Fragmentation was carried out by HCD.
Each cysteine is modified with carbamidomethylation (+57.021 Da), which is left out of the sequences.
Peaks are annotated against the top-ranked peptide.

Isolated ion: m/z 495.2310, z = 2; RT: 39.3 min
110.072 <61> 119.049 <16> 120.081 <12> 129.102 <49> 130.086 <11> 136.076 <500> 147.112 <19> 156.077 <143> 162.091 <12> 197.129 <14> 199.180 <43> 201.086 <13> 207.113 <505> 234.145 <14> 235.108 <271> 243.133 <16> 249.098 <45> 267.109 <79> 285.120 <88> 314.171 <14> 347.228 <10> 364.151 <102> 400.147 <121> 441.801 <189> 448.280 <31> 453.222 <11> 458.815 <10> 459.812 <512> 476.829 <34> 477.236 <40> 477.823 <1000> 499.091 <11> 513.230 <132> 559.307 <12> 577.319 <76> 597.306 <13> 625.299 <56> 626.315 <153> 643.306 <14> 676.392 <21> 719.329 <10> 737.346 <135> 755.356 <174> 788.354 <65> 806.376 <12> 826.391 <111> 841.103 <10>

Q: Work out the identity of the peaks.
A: immonium H (110.072) | immonium Y (136.076) | y(1)+ (156.077) | internal AE (201.086) | a(2)+ (207.113) | b(2)+ (235.108) | internal EL (243.133) | y(2)-H2O+ (267.109) | y(2)+ (285.120) | internal AEL (314.171) | b(3)+ (364.151) | y(3)+ (400.147) | b(4)+ (477.236) | y(4)+ (513.230) | y(5)+ (626.315) | y(6)-H2O+ (737.346) | y(6)+ (755.356) | y(7)+ (826.391)

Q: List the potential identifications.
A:
  YAELLDEH (99%)

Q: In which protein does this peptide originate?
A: Beta-taxilin (TXLNB, Q8N3L3), residues 169 to 176.

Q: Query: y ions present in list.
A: y1, y2, y3, y4, y5, y6 and y7.

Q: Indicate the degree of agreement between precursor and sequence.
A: The m/z should be 495.2324 in theory, so the error is -2.8 ppm.